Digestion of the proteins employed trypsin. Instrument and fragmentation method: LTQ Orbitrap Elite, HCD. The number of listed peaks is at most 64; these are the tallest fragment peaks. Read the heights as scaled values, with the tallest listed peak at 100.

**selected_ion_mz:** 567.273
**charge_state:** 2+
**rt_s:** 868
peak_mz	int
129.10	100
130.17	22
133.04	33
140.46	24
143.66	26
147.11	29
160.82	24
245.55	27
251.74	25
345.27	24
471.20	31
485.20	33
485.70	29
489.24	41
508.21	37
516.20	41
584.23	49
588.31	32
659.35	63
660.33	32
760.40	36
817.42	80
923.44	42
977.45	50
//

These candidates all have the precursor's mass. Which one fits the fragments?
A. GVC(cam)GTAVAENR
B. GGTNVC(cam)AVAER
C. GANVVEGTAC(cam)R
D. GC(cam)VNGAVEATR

Choice A, GVC(cam)GTAVAENR.

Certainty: 99%
Annotation: 129.10 [a2], 133.04 [imm(C(cam))], 489.24 [y4], 588.31 [y5], 659.35 [y6], 760.40 [y7], 817.42 [y8], 977.45 [y9]